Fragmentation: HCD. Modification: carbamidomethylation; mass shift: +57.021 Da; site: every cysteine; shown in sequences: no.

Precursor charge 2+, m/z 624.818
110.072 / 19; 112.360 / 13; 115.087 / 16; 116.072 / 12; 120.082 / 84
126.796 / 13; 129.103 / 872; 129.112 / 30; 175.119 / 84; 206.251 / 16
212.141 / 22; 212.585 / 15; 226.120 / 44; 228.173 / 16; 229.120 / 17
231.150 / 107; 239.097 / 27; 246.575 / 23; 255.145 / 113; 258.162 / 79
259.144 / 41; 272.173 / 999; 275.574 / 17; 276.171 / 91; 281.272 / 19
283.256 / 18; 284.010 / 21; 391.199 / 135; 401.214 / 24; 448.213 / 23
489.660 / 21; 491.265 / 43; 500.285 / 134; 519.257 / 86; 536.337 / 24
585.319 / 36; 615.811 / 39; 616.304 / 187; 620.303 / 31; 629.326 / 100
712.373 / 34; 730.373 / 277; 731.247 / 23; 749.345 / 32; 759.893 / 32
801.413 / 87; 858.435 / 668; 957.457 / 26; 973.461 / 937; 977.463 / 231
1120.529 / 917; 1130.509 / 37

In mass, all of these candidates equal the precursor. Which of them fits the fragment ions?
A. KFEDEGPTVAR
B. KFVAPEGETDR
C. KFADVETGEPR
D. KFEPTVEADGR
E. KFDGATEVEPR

Candidate E.

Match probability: 99%
Explained peaks:
120.082	imm F
129.112	imm R
175.119	y1
229.120	int EV
255.145	y2-NH3
258.162	b2-H2O
259.144	b2-NH3
272.173	y2
276.171	b2
391.199	b3
401.214	y3
491.265	a5
500.285	y4
519.257	b5
615.811	p-H2O 2+
616.304	p-NH3 2+
620.303	b6
629.326	y5
730.373	y6
749.345	b7
801.413	y7
858.435	y8
973.461	y9
977.463	b9
1120.529	y10